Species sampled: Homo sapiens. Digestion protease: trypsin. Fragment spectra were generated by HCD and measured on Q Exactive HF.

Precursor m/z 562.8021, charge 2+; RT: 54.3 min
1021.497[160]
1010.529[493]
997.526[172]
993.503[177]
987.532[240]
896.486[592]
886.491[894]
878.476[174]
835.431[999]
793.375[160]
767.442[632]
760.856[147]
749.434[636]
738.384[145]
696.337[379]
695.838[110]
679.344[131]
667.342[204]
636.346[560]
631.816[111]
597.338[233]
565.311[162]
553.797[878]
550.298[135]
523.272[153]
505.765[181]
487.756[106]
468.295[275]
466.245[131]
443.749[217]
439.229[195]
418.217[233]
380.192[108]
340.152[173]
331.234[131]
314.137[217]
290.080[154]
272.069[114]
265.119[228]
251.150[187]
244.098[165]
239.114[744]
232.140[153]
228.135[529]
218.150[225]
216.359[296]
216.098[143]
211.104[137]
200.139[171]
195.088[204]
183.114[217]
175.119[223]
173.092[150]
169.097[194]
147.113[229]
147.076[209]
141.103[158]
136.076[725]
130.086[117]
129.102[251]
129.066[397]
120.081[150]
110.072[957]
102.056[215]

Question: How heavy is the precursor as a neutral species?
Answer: 1123.590 Da, obtained as 2 × (m/z − 1.00728).

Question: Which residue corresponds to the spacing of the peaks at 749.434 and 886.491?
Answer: Observed difference: 137.057. Matching residue: histidine (H). Residue mass: 137.059.

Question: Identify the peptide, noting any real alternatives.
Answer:
1. HTHLAVSFGR [99%]

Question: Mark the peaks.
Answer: 110.072 -> immonium H, 120.081 -> immonium F, 175.119 -> y1, 232.140 -> y2, 239.114 -> b2, 443.749 -> y8++, 466.245 -> y4, 553.797 -> p-H2O++, 565.311 -> y5, 636.346 -> y6, 749.434 -> y7, 886.491 -> y8, 987.532 -> y9
Likely interfering peptide: INEGLEHLAK (2+, m/z 562.31): 147.113 -> y1, 218.150 -> y2, 228.135 -> b2, 331.234 -> y3, 468.295 -> y4, 597.338 -> y5, 767.442 -> y7, 896.486 -> y8, 1010.529 -> y9